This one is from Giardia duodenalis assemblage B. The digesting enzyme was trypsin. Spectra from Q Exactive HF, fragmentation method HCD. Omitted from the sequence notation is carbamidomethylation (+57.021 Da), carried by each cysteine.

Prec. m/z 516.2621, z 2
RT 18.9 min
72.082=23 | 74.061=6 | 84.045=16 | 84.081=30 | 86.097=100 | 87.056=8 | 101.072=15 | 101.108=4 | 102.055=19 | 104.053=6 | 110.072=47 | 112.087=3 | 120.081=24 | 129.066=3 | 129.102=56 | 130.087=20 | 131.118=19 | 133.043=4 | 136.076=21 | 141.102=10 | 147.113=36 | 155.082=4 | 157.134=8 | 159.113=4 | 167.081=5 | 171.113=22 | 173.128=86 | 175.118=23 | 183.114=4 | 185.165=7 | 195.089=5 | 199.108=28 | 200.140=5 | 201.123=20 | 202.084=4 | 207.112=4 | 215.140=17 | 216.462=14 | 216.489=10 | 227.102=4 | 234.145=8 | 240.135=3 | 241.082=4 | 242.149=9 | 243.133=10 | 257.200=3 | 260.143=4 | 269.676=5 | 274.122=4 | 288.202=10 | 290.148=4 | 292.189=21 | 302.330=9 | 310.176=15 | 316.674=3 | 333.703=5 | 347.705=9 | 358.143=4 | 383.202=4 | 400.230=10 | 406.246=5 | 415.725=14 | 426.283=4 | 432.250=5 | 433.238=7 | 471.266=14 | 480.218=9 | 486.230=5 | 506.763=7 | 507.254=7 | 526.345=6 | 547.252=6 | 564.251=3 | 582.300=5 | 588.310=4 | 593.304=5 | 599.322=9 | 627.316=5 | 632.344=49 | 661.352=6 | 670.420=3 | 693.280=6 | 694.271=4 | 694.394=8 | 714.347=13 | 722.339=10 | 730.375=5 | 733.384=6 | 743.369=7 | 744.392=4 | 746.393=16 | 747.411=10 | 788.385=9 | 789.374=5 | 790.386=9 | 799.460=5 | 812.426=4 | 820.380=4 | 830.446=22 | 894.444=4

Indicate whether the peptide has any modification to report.
No.

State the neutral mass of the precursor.
A neutral mass of 1030.510 Da follows from (m/z − 1.00728) × 2.

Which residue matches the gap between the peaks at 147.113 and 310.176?
The interval measures 163.063 and matches tyrosine (Y), residue mass 163.063.

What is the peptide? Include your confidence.
HGEGVLEYK - 99%

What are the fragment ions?
72.082 imm. V | 84.045 imm. E-H2O | 84.081 imm. K-NH3 | 86.097 imm. L/I | 101.108 imm. K | 102.055 imm. E | 110.072 imm. H | 129.102 y1-H2O | 130.087 y1-NH3 | 136.076 imm. Y | 147.113 y1 | 195.089 b2 | 310.176 y2 | 480.218 b5 | 507.254 precursor-H2O²⁺ | 593.304 b6 | 722.339 b7 | 894.444 y8

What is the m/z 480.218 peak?
The ion observed at m/z 480.218 is b5. It represents the first 5 residues (HGEGV), charge 1+.